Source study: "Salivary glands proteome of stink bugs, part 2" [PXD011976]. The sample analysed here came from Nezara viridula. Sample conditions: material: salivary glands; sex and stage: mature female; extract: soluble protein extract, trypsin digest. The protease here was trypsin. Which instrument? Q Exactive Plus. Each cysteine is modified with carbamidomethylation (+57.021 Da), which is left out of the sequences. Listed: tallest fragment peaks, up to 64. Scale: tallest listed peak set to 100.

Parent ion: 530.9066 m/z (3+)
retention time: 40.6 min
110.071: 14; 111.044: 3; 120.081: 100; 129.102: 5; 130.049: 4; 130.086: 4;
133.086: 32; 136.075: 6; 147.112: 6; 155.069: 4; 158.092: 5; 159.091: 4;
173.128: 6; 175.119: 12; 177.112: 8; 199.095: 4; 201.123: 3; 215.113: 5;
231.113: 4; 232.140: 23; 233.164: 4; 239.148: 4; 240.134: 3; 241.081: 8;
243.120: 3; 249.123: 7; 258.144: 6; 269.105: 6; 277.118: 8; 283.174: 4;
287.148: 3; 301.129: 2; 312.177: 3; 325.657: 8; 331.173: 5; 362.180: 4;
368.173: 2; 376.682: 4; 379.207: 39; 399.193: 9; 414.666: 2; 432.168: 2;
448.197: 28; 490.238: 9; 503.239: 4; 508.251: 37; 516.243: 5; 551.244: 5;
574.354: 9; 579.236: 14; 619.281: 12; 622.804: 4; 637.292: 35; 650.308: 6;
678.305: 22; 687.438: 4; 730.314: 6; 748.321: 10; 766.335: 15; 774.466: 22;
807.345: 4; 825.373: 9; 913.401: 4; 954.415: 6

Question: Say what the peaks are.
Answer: y1 at 175.12, y2 at 232.14, y3 at 379.21, y4 at 508.25, y5 at 637.29, y6 at 766.34, y7 at 913.40, b3 at 448.20, b4 at 579.24, b5 at 678.31, b6 at 825.37, b7 at 954.42, y1-NH3 at 158.09, y2-NH3 at 215.11, y3-NH3 at 362.18, y4-H2O at 490.24, y5-H2O at 619.28, y6-H2O at 748.32, a4 at 551.24, a5 at 650.31, FE-CO internal at 249.12, HM internal at 269.11, FE internal at 277.12, YH internal at 301.13, HMV internal at 368.17, YHM internal at 432.17, imm. H at 110.07, imm. F at 120.08, imm. Y at 136.08

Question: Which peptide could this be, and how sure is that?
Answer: FYHMVFEEEFGR
Estimated confidence: very high, 99%